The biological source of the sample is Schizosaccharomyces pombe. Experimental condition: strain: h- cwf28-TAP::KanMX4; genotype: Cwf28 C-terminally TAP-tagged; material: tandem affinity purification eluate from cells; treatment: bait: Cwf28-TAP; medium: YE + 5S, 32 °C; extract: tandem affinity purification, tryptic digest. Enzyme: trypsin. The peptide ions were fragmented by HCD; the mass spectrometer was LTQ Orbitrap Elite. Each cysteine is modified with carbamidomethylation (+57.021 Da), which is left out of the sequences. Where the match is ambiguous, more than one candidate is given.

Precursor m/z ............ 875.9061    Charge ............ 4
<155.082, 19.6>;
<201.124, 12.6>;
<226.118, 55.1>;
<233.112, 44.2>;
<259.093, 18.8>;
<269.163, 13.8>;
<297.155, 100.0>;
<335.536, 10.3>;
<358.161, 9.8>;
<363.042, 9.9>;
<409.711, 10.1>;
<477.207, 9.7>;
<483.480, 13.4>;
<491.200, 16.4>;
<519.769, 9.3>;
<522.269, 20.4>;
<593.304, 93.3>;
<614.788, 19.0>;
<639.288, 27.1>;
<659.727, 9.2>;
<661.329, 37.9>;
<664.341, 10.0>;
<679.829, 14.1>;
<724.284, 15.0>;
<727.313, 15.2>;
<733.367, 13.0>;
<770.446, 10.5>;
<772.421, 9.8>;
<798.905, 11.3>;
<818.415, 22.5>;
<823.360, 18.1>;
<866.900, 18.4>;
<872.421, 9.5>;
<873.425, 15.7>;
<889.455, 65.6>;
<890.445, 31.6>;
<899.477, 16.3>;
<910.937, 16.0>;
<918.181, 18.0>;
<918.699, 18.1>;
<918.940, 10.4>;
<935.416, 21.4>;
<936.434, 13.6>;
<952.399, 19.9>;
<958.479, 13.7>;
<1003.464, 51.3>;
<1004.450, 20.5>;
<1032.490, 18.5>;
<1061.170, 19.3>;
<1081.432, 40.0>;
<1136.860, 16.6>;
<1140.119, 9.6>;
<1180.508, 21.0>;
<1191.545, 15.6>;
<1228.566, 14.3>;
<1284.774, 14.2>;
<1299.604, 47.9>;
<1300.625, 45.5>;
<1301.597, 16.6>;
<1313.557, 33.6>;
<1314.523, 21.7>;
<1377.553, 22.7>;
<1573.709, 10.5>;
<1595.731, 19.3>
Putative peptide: IYQAGGAPGGMPGAAPGAAPGAAPGAAPGGDNGPEVEEVD
Confidence: tentative
Ion assignments:
mz,ion
233.112,y2 +VD
491.200,y4 +EE
1313.557,y13
661.329,b7
872.421,b10 +PGG
1003.464,b11 +M
1228.566,b14 +PGA
1299.604,b15 +A